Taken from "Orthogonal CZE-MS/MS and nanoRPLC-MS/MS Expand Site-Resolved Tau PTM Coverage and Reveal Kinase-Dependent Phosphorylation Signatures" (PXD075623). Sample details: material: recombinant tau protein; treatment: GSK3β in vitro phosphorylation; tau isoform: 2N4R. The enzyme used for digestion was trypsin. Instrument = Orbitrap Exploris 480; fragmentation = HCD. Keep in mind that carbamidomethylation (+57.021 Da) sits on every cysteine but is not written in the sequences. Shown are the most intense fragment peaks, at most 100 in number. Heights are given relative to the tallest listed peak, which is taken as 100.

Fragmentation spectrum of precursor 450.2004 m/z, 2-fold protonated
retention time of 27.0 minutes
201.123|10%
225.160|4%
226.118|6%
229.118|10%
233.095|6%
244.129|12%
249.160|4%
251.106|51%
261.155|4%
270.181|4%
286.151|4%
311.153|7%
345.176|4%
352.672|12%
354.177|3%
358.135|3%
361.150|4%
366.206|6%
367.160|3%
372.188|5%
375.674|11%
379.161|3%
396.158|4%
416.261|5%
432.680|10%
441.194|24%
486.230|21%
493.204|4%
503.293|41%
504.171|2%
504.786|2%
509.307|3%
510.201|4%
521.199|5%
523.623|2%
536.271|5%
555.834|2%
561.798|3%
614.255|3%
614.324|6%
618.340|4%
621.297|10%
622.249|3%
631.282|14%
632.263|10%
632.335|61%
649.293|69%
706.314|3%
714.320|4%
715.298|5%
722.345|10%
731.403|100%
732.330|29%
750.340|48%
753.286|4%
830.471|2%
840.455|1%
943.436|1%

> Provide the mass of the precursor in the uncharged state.
898.386 Da, which is the difference m/z − 1.00728 multiplied by 2.

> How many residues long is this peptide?
Its length is 8 residues.

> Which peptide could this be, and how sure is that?
KDQGGYTM
Certainty: 0.98

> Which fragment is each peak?
| m/z | ion |
|---|---|
| 226.118 | b2-H2O+ |
| 233.095 | y2-H2O+ |
| 244.129 | b2+ |
| 251.106 | y2+ |
| 354.177 | b3-H2O+ |
| 358.135 | int. DQGG |
| 367.160 | b7-NH3++ |
| 372.188 | b3+ |
| 375.674 | b7++ |
| 379.161 | int. GGYT |
| 396.158 | y3-H2O+ |
| 441.194 | p-H2O++ |
| 486.230 | b5+ |
| 510.201 | y5-H2O+ |
| 621.297 | a6+ |
| 631.282 | b6-H2O+ |
| 632.263 | b6-NH3+ |
| 649.293 | b6+ |
| 722.345 | a7+ |
| 732.330 | b7-H2O+ |
| 750.340 | b7+ |
| 753.286 | y7-H2O+ |

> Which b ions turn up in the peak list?
b2, b3, b5, b6 and b7.

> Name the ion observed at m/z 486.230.
You are looking at b5+ at m/z 486.230, which corresponds to the first 5 residues (KDQGG), charge 1+.

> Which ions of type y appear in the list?
y2.

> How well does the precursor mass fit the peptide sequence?
Theoretical m/z 450.2000; mass error +0.9 ppm.